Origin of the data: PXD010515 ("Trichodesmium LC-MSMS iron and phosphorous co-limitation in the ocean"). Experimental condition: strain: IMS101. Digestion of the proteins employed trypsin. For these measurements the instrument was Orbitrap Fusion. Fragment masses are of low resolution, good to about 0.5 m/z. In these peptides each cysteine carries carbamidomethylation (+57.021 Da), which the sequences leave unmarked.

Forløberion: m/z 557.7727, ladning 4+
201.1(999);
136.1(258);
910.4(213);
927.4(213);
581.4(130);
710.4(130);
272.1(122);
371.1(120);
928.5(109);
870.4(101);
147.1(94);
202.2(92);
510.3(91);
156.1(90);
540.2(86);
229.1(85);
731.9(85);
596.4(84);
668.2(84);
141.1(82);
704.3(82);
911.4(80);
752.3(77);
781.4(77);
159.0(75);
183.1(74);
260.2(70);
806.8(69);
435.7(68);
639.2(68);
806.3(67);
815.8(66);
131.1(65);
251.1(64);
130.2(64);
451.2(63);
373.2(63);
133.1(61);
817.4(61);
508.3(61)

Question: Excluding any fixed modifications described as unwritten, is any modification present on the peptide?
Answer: No modification to report.

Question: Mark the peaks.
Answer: 147.1 = y1 +K | 260.2 = y2 +L | 373.2 = y3 +L | 510.3 = y4 +H | 581.4 = y5 +A | 710.4 = y6 +E | 870.4 = y7 +C | 435.7 = y7^2+ | 927.4 = y8 +G | 229.1 = b2 +DI | 910.4 = y8-NH3 | 806.3 = y14-H2O^2+ | 201.1 = a2 | 136.1 = imm Y | 911.4 = y8-NH3 13C

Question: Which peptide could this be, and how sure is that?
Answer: DISALVHTADDYGCEAHLLK
Reliability: confident
Could also be: none in contention

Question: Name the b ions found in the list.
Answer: b2.

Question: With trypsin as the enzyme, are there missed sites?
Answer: Count: 0.